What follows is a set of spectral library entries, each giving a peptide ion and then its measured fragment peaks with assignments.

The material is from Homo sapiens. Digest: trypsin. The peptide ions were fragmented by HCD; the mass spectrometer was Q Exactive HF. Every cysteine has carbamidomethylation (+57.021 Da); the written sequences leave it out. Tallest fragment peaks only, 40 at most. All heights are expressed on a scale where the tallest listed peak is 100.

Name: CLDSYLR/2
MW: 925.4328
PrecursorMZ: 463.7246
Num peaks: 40
70.066 10
72.082 6
84.045 2
84.081 2
86.097 38 L/I immonium
102.001 2
110.072 6
116.017 5
120.081 5
129.102 5
133.043 38 a1
136.076 14 Y immonium
144.011 4
155.118 12
158.092 5 y1-17
161.038 12
175.119 28 y1
183.112 6
201.106 8
210.026 8
228.115 8
229.100 22
246.127 100 a2
257.095 4
271.177 8 y2-17
274.122 4 b2
288.203 7 y2
342.019 3
343.015 3
348.119 7 internal DSY-18
360.028 3
366.130 4 internal DSY
451.266 6 y3
454.717 3 p-18(2+)
538.298 33 y4
635.313 4 y5-18
636.296 3 y5-17
653.324 57 y5
766.405 6 y6
767.420 3
Estimated confidence: 99%

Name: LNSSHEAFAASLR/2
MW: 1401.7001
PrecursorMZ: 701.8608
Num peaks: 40
101.072 21
102.056 17 E immonium
110.072 89 H immonium
120.081 31 F immonium
129.102 100
130.086 24
136.076 23
141.102 27
147.113 27
169.097 21
173.128 18
175.119 80 y1
183.113 14
183.149 24
186.124 18
225.098 41 internal SH
228.134 33 b2
240.135 14
244.093 13
390.209 14
446.271 14 y4
484.248 18
501.263 40 y9(2+)
517.310 27 y5
588.293 14 y11(2+)
636.807 14 y12-17(2+)
645.316 22 y12(2+)
664.381 44 y6
668.301 13 b6
735.416 92 y7
813.407 18
864.456 90 y8
928.431 18
929.435 21
973.400 13
1001.503 29 y9
1076.600 15
1088.536 17 y10
1175.561 14
1176.570 17
Estimated confidence: 99%

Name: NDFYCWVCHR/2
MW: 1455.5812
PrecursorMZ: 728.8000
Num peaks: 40
101.071 19
102.055 9
110.072 34 H immonium
120.081 100 F immonium
129.102 40
130.087 13
133.043 16 C(cam) immonium
136.076 71 Y immonium
143.118 12
147.113 27
159.092 12 W immonium
175.119 71 y1
184.072 16
185.056 12
186.087 11
202.082 28 a2
230.077 88 b2
235.108 11
283.143 23
288.204 14
310.176 14
312.179 18 y2
360.118 10 b3-17
377.145 77 b3
455.180 11 y3-17
459.195 12 y6(2+)
472.209 53 y3
540.728 11 y7(2+)
571.278 47 y4
598.324 11
626.532 9
632.964 11
757.356 59 y5
837.400 13
850.445 10
917.386 87 y6
919.380 19
949.526 14
1080.448 58 y7
1227.516 12 y8
Estimated confidence: 99%

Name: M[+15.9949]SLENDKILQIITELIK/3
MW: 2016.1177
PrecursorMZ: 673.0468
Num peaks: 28
143.118 14
147.113 18 y1
159.092 15
170.061 16
175.119 36
185.165 29
197.129 16
201.122 18 internal SL
207.080 18 a2
213.159 17
226.118 24
235.075 23 b2
243.134 27 internal LE
244.129 32 internal DK
260.196 32 y2
337.722 18
348.158 75 b3
355.235 20 internal ILQ
413.239 30
532.719 100
603.369 73 y5
627.307 86
716.451 61 y6
726.403 34
742.423 24
829.537 69 y7
957.598 71 y8
1070.678 80 y9
Estimated confidence: 99%

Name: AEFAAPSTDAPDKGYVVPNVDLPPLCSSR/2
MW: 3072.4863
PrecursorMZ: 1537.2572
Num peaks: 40
348.155 9 b3
401.167 12 internal PSTD
419.192 9 b4
445.207 7
472.204 11 internal PSTDA
490.228 9 b5
566.366 12
719.351 10 y6
759.405 14
799.374 9 y7-17
812.380 7
816.401 75 y7
830.439 10
929.486 83 y8
961.427 8 b10
1044.515 12 y9
1092.557 10 y20(2+)
1131.533 7
1230.597 15
1292.648 22 y24(2+)
1354.680 100 y12
1437.725 10
1453.752 16 y13
1528.750 11 p-17(2+)
1529.232 13
1552.808 12 y14
1571.882 7
1620.755 6 b16
1719.813 17 b17
1772.913 17 y16
1901.018 14 y17
1901.973 11
2113.095 15 y19
2114.065 19
2145.024 14 b21
2147.045 8
2184.121 7 y20
2185.107 11 y20 iso1
2259.122 9
2584.285 9 y24
Estimated confidence: 99%